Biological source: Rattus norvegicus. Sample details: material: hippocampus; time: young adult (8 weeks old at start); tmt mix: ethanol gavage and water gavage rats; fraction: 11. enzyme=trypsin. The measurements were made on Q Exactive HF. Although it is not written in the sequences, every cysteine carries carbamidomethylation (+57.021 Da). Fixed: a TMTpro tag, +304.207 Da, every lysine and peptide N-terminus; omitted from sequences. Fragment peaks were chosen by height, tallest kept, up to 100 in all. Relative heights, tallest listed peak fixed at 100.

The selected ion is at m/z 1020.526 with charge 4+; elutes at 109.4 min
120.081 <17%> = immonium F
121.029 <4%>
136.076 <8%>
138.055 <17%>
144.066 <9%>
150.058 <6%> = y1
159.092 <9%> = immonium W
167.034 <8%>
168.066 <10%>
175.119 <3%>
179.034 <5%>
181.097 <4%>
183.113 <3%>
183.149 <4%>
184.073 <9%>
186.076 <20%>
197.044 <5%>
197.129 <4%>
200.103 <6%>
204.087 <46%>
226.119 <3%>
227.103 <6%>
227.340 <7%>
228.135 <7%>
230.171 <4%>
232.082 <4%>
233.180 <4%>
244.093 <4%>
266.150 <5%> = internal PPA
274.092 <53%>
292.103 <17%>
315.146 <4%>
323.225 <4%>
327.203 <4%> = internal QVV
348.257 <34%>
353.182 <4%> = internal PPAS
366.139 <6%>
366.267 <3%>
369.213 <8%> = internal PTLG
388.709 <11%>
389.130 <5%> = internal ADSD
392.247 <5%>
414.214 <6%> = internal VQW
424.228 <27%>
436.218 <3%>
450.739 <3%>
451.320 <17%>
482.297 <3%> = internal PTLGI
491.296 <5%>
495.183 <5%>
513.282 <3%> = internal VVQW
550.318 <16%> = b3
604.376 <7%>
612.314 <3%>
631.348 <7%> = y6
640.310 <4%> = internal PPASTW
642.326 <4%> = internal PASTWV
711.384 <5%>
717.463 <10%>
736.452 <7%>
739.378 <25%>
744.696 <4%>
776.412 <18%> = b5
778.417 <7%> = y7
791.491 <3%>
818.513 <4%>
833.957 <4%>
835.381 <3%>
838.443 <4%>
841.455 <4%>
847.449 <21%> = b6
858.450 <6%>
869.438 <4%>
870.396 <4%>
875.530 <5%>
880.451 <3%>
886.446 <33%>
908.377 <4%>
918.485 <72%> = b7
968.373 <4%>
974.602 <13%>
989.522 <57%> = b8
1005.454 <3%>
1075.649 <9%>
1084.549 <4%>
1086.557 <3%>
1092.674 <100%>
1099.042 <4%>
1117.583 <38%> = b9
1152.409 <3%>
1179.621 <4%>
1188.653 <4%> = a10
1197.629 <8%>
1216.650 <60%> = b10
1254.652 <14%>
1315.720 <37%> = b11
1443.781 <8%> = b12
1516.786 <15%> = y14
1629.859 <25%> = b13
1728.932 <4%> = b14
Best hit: GSTPEAAAQVVQWVSFADSDIVPPASTWVFPTLGIM
Reliability: strong
Modified residues: only the fixed ones | Molecular formula: C182[13C]7H285N41[15N]2O55S | Monoisotopic mass: 4078.0722 Da | Matched intensity: 40% | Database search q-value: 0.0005 | Observed mass: 4078.075 Da | Order not shown by the fragments: G1-T3, P4-E5, S15-V22, P23-V29, P31-I35